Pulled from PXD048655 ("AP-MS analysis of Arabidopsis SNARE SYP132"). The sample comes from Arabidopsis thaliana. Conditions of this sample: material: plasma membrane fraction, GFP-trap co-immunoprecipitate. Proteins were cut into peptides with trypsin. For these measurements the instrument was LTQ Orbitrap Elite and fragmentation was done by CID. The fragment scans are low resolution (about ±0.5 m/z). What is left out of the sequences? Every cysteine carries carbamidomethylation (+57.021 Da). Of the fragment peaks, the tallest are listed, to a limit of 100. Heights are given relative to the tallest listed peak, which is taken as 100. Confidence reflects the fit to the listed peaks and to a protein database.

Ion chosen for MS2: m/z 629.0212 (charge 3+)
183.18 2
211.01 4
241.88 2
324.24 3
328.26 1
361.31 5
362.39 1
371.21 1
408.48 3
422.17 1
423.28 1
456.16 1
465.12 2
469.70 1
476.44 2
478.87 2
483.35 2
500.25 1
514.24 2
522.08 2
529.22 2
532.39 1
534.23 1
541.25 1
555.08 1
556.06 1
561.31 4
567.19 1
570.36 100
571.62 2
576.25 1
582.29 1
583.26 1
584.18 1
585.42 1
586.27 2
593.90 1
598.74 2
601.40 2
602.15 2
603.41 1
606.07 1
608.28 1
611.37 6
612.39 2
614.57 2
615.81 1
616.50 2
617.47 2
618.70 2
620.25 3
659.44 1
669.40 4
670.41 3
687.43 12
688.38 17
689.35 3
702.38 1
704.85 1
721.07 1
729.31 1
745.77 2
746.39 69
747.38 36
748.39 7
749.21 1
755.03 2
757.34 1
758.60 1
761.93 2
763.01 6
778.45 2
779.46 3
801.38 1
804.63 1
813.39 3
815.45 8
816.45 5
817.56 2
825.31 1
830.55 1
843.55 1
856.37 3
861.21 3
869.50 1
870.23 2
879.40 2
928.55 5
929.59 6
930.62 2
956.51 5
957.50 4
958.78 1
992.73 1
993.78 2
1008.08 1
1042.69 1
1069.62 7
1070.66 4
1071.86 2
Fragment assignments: y3 = 361.31 | y6 = 688.38 | y8 = 929.59 | y10^2 = 570.36 | b6 = 746.39 | b8 = 956.51 | b8^2 = 478.87 | b9 = 1069.62 | b13^2 = 763.01 | b14^2 = 813.39 | b15^2 = 870.23 | a7 = 815.45 | y3 iso1 = 362.39 | y6 iso1 = 689.35 | b6 iso1 = 747.38 | y8 iso1 = 930.62 | b9 iso1 = 1070.66
Interpretation: TIRYPDPLIKPN[Deamidated]DTIK
Posterior probability: 0.90
Next best: none
Monoisotopic mass: 1884.0357 Da; Explained intensity: 61%